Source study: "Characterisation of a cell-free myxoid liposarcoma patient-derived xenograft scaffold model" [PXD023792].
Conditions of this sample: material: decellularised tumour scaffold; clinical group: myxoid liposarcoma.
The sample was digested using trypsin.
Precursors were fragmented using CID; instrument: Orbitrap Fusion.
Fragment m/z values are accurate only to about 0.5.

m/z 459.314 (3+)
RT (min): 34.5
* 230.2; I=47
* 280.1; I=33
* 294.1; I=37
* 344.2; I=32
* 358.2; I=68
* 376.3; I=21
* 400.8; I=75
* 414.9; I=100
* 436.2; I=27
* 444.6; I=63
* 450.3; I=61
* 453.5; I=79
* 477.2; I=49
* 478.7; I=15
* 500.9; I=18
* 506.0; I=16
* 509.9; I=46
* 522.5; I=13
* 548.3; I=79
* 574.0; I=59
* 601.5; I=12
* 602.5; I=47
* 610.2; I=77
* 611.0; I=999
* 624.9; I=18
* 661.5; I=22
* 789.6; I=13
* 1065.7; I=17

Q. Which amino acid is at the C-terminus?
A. Lysine, symbol K.

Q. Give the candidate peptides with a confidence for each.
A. {"(tmt)-AAK(tmt)VATK(tmt)": 0.90}

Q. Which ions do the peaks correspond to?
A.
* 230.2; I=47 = ?
* 280.1; I=33 = ?
* 294.1; I=37 = ?
* 344.2; I=32 = a2+
* 358.2; I=68 = y1-H2O+
* 376.3; I=21 = y1+
* 400.8; I=75 = ?
* 414.9; I=100 = b4++
* 436.2; I=27 = ?
* 444.6; I=63 = ?
* 450.3; I=61 = b5++
* 453.5; I=79 = parent-H2O+++
* 477.2; I=49 = y2+
* 478.7; I=15 = ?
* 500.9; I=18 = ?
* 506.0; I=16 = ?
* 509.9; I=46 = ?
* 522.5; I=13 = ?
* 548.3; I=79 = y3+
* 574.0; I=59 = ?
* 601.5; I=12 = ?
* 602.5; I=47 = ?
* 610.2; I=77 = ?
* 611.0; I=999 = ?
* 624.9; I=18 = ?
* 661.5; I=22 = ?
* 789.6; I=13 = ?
* 1065.7; I=17 = ?

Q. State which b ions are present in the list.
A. b4 and b5.